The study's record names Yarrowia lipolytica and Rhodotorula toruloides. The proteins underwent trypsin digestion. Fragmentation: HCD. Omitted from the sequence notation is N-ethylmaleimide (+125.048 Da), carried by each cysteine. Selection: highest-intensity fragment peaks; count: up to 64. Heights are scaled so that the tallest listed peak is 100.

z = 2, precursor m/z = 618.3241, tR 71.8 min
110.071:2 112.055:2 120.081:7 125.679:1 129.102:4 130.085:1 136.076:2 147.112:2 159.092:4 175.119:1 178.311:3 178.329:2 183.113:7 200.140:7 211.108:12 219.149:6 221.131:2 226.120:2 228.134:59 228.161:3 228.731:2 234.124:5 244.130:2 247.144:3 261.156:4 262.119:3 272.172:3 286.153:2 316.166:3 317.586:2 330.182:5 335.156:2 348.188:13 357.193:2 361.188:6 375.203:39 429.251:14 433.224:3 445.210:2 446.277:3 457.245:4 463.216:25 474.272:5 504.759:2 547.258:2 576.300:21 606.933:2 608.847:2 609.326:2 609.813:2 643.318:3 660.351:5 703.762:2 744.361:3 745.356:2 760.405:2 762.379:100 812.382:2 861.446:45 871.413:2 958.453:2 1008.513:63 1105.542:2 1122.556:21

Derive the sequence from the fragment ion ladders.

Precursor at m/z 618.3241 and 2+, hence neutral mass 1234.634 Da.

y series (read from the C-terminus; start 19.018, water plus a proton):
y1 147.112: +128.094 = K
y2 261.156: +114.044 = N
y3 348.188: +87.032 = S
y4 463.216: +115.028 = D
y5 576.300: +113.084 = L/I
y6 762.379: +186.079 = W
y7 861.446: +99.067 = V
y8 1008.513: +147.067 = F
y9 1122.556: +114.043 = N
Taking the last y ion from MH+ leaves 113.08 = L/I

b ladder (N-terminus first), start = proton (1.007):
b2 228.134: +227.127 = a gap consistent with A + R, or L/I + N, or Q + V
b3 375.203: +147.069 = F
b4 474.272: +99.069 = V
b5 660.351: +186.079 = W

For the matched peptide, INFVWIDSNK, the calculated mass is 1234.635 Da. Caveat: nothing in these steps tells L from I.

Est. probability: 99%
Ions assigned:
  762.379 y6
  1008.513 y8
  228.134 b2
  861.446 y7
  375.203 b3
  463.216 y4
  576.300 y5
  1122.556 y9
  348.188 y3
  211.108 b2-17
  120.081 immonium F
  200.140 a2
  361.188 internal-NFV
  219.149 internal-FV-28
  234.124 internal-NF-28
  660.351 b5
  474.272 b4
  129.102 y1-18
  159.092 immonium W
  261.156 y2
  457.245 b4-17
  433.224 internal-FVW
  262.119 internal-NF
  446.277 a4
  643.318 b5-17
  744.361 y6-18
  247.144 internal-FV
  745.356 y6-17
  286.153 internal-VW
  504.759 y8^2
  609.326 precursor-18^2
  357.193 b3-18
  147.112 y1
  609.813 precursor-17^2
  1105.542 y9-17
  244.130 y2-17
  130.085 y1-17